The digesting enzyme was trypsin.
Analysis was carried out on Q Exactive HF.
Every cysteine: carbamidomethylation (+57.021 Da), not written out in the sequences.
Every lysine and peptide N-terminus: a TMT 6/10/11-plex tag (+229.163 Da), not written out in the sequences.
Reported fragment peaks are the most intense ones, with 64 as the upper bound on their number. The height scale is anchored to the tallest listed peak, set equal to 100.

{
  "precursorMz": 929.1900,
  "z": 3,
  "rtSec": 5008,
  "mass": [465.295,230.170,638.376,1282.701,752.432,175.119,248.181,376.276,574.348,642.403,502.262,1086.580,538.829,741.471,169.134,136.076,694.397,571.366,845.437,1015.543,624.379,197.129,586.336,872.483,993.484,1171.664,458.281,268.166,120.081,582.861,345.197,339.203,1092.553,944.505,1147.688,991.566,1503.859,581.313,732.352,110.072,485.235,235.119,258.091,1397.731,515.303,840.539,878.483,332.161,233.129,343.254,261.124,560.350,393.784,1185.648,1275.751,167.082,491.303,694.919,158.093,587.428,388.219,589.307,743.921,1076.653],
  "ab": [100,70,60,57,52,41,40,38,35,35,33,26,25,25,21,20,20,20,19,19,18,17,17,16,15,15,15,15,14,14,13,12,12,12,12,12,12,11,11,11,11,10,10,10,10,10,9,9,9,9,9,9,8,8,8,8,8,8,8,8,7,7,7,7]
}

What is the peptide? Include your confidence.
KGGIDFAQLDPVAAVLTEPTER [99%]

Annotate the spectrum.
120.081 immonium F, 158.093 y1-NH3, 169.134 int. PV-CO, 175.119 y1, 197.129 int. PV, 230.170 intact tag, 268.166 int. PVA, 339.203 int. PVAA, 465.295 b5++, 485.235 y4-NH3, 502.262 y4, 538.829 b6++, 574.348 b7++, 587.428 b1, 638.376 b8++, 694.919 b9++, 732.352 y6, 743.921 b10-NH3++, 752.432 b10++, 845.437 y7, 944.505 y8, 1015.543 y9, 1076.653 b6, 1086.580 y10, 1147.688 b7, 1185.648 y11, 1275.751 b8, 1282.701 y12, 1397.731 y13, 1503.859 b10

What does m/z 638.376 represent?
The ion b8++ accounts for m/z 638.376: the first 8 residues (KGGIDFAQ), charge 2+.

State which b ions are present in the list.
b1, b5, b6, b7, b8, b9 and b10.

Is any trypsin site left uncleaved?
1, on the C-terminal side of K1.

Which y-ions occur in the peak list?
y1, y4, y6, y7, y8, y9, y10, y11, y12 and y13.